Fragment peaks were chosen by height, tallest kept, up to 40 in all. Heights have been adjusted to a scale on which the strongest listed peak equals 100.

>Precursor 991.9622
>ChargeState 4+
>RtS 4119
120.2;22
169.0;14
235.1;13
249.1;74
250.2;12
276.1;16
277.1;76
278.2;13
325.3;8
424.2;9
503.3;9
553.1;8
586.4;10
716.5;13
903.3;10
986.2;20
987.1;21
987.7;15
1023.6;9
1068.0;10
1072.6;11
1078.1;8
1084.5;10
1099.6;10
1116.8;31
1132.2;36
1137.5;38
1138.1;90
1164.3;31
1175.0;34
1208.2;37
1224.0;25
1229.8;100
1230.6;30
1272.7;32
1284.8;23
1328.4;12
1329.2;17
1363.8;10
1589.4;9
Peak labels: imm(F) (120.2), a2 (249.1), b2 (277.1), b5^2+ (325.3), b3 (424.2), y4 (503.3), b9^2+ (553.1), y18^2+ (1078.1), y30^3+ (1138.1), y23^2+ (1329.2)
Assignment: FEFQPHM[Oxidation]GDMASQLCAQQPVQSELVQRCQQLQSR as its M+1 isotope, 0.25; else FEFQ[Deamidated]PHMGDM[Oxidation]ASQLCAQQPVQSELVQRCQQLQSR, 0.20; else FEFQ[Deamidated]PHM[Oxidation]GDMASQLCAQQPVQSELVQRCQQLQSR, 0.10; else another sequence or form, 0.45

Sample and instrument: Sample species: Mus musculus. Sample conditions: strain: Swiss; material: brain synaptic membrane fraction; time: postnatal day 15; extract: co-immunoprecipitation, on-bead tryptic digest. The digesting enzyme was trypsin. Recorded with HCD fragmentation (instrument: Orbitrap Fusion). Low-resolution MS/MS; allow 0.5 m/z on fragment masses.